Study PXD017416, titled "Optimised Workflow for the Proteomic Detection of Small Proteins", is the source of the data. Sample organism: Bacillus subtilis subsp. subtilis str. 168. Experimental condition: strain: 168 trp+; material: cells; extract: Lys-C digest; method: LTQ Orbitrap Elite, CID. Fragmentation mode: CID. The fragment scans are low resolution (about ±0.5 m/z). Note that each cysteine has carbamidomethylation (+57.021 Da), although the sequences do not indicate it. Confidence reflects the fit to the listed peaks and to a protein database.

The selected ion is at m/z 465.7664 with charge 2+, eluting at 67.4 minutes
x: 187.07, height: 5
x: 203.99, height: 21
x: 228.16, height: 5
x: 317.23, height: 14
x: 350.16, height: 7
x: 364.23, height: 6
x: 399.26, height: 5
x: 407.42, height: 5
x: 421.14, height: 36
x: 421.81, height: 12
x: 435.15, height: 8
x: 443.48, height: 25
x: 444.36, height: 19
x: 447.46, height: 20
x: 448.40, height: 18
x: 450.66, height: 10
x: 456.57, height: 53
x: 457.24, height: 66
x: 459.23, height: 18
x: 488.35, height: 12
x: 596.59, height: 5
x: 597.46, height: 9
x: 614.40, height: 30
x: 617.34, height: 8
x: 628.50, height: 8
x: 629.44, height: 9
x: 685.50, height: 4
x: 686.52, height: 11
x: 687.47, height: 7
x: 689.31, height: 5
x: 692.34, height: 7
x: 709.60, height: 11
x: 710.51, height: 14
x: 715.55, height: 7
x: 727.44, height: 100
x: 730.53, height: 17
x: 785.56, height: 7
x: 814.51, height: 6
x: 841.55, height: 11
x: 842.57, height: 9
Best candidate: VTIEK[Carbamyl]INA - 90%
PTMs: carbamylation on K5
Molecular formula: C40H71N11O14
Precursor mass error: +0.1 ppm
Intensity explained: 55%
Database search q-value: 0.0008
Protein match: Large ribosomal subunit protein bL21 (rplU, P26908)
Taxon: Bacillus subtilis
Neutral mass: 929.518 Da
Residues whose order the peaks leave open: V1-T2
Assignments:
m/z 187.07: y2-NH3
m/z 203.99: y2
m/z 317.23: y3
m/z 364.23: b6 2+
m/z 407.42: y7-H2O 2+
m/z 421.14: b7 2+
m/z 457.24: parent-H2O 2+
m/z 488.35: y4
m/z 597.46: b5-NH3
m/z 614.40: b5
m/z 617.34: y5
m/z 710.51: b6-NH3
m/z 727.44: b6
m/z 730.53: y6
m/z 814.51: y7-NH3
m/z 841.55: b7